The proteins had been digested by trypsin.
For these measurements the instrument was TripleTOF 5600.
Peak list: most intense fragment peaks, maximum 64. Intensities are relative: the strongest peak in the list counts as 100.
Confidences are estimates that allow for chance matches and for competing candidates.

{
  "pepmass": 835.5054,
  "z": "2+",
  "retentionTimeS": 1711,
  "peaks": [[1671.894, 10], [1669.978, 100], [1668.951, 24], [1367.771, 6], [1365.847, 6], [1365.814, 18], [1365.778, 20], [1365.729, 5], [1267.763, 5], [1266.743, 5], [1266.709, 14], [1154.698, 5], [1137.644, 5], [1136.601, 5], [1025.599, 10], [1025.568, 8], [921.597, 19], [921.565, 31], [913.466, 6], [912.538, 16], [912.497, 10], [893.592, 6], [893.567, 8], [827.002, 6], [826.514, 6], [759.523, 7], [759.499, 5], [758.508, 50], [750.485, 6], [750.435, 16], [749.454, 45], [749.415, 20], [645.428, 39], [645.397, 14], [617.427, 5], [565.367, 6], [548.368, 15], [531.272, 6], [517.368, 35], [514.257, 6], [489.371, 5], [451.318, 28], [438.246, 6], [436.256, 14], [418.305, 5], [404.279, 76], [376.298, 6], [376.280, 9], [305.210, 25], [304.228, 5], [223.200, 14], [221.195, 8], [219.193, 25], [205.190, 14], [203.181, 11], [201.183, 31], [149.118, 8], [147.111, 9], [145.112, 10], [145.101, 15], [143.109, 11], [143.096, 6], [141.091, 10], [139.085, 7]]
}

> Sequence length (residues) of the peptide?
9 residues in total.

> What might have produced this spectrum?
  [iTRAQ8plex]-VLQLYPSNK[iTRAQ8plex], 0.99

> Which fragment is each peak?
{"376.280": "a1", "404.279": "b1", "451.318": "y1", "489.371": "a2", "517.368": "b2", "565.367": "y2", "617.427": "a3", "645.428": "b3", "749.454": "y4", "758.508": "b4", "826.514": "prec-H2O²⁺", "827.002": "prec-NH3²⁺", "912.497": "y5", "921.565": "b5", "1025.599": "y6", "1266.743": "y8"}